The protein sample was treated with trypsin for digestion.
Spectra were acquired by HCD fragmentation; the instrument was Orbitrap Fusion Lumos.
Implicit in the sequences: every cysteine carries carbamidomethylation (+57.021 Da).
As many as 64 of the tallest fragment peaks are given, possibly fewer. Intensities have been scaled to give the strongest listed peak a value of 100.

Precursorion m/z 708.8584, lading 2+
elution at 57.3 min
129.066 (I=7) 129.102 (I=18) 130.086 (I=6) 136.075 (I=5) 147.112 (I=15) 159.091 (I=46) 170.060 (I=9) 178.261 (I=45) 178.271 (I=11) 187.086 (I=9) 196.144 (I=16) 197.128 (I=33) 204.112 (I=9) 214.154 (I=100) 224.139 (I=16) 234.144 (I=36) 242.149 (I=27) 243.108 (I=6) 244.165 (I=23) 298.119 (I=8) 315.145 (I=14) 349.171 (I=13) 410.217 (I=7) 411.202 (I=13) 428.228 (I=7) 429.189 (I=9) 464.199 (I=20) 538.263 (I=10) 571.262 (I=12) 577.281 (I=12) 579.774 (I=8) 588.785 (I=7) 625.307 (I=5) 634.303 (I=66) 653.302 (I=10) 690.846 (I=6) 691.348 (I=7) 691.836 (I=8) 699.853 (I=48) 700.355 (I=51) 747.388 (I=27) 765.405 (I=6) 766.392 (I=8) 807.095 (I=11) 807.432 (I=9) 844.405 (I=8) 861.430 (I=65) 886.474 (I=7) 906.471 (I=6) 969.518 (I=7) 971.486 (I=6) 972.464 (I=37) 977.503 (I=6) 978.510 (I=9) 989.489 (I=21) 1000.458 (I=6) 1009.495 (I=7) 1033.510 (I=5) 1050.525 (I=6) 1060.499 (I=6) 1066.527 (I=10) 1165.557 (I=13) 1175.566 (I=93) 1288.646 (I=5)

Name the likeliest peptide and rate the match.
QIWQNLGLDDSK
ID confidence: very strong, 99%

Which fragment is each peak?
129.102 -> y1-H2O, 130.086 -> y1-NH3, 147.112 -> y1, 159.091 -> imm W, 214.154 -> a2, 224.139 -> b2-H2O, 234.144 -> y2, 242.149 -> b2, 243.108 -> internal-QN, 315.145 -> internal-WQ, 349.171 -> y3, 410.217 -> b3-H2O, 411.202 -> b3-NH3, 428.228 -> b3, 429.189 -> internal-WQN, 464.199 -> y4, 577.281 -> y5, 579.774 -> y10-NH3^2, 634.303 -> y6, 653.302 -> b5-NH3, 699.853 -> parent-H2O^2, 700.355 -> parent-H2O^2 iso1, 747.388 -> y7, 765.405 -> b6-H2O, 766.392 -> b6-NH3, 844.405 -> y8-NH3, 861.430 -> y8, 971.486 -> y9-H2O, 972.464 -> y9-NH3, 989.489 -> y9, 1050.525 -> b9-H2O, 1165.557 -> b10-H2O, 1175.566 -> y10, 1288.646 -> y11

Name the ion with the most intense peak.
The identity of the m/z 214.154 peak is a2: the first 2 residues (QI), charge 1+, minus CO.

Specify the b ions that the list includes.
b2 and b3.

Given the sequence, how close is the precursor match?
The expected m/z is 708.8595, making the error -1.6 ppm.

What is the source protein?
Alanine--tRNA ligase (AARS, A0A096NPI6, Papio anubis), residues 154 to 165.